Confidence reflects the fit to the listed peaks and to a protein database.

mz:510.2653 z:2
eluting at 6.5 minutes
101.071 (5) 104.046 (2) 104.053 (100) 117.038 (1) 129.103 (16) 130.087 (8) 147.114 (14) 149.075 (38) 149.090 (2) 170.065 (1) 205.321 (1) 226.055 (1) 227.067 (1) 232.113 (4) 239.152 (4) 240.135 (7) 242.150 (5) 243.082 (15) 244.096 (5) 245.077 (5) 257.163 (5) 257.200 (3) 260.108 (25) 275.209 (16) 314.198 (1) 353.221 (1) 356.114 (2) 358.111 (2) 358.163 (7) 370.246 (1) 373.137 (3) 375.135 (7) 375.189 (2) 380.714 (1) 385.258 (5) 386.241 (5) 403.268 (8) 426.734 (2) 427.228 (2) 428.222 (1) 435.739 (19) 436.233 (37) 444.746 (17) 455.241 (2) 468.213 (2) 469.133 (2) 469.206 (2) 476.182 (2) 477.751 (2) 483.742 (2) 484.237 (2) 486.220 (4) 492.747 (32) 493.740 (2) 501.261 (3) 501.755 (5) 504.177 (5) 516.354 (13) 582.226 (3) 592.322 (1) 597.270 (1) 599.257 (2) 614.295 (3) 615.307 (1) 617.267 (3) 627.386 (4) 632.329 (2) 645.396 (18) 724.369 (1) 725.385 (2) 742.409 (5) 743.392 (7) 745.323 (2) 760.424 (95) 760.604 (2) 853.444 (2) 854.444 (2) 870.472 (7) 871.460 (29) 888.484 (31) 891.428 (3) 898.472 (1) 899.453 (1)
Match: MQDELQKK
ID confidence: 99%
Modifications: none | Chemical formula: C42H74N12O15S | Stretches of unproven order: none
Peak labels: 104.053 = imm M, 760.424 = y6, 436.233 = y7-NH3++, 888.484 = y7, 871.460 = y7-NH3, 260.108 = b2, 435.739 = y7-H2O++, 645.396 = y5, 444.746 = y7++, 129.103 = y1-H2O, 275.209 = y2, 243.082 = b2-NH3, 147.114 = y1, 516.354 = y4, 403.268 = y3, 130.087 = y1-NH3, 358.163 = int. DEL, 743.392 = y6-NH3, 375.135 = b3, 870.472 = y7-H2O, 245.077 = int. DE, 504.177 = b4, 257.163 = int. QK, 244.096 = int. QD, 101.071 = imm Q, 501.755 = parent-NH3++, 386.241 = y3-NH3, 742.409 = y6-H2O, 385.258 = y3-H2O, 242.150 = int. LQ, 486.220 = int. QDEL, 627.386 = y5-H2O, 232.113 = a2, 257.200 = y2-H2O, 617.267 = b5, 501.261 = parent-H2O++, 373.137 = int. QDE, 599.257 = b5-H2O, 358.111 = b3-NH3, 745.323 = b6, 476.182 = a4, 370.246 = int. LQK, 227.067 = int. DE-H2O, 380.714 = y6++, 314.198 = y5-H2O++

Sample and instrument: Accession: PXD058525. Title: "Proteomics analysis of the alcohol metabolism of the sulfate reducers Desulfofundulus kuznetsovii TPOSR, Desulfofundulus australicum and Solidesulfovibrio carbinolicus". Sample conditions: material: cells; genotype: wild type; treatment: electron donor: ethanol; dose: 20 mM; medium: sulfate basal medium with cobalt and vitamin B12; time: mid-exponential phase. Proteolytic enzyme: trypsin. The spectra come from Orbitrap Exploris 480, and fragmentation was by HCD.